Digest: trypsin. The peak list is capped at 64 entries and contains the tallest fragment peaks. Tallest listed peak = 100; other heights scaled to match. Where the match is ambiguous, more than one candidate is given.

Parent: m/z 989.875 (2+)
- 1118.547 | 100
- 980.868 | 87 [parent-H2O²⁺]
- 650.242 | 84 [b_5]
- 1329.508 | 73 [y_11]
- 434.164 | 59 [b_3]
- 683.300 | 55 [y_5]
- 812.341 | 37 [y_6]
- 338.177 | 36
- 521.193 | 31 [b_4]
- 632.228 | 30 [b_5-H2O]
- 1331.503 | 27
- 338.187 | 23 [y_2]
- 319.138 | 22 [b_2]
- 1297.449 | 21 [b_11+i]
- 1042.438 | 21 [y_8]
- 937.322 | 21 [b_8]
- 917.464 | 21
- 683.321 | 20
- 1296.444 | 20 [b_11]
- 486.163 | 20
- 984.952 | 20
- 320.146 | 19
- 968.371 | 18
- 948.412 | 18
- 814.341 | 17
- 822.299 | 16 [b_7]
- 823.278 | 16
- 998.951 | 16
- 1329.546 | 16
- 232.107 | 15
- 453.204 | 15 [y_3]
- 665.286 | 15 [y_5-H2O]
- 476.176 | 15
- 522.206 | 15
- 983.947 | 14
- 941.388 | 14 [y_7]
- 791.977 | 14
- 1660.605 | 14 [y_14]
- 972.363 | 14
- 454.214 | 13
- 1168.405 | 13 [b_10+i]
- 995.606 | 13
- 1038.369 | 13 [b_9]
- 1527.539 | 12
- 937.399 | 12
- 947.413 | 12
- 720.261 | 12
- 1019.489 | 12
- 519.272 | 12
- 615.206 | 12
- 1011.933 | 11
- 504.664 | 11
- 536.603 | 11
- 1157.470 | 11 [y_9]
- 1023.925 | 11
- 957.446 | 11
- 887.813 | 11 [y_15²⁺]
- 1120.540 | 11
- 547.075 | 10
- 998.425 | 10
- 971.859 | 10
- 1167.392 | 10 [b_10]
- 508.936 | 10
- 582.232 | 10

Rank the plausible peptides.
(cam)-FNDSEGDDTEETEDYR, 0.90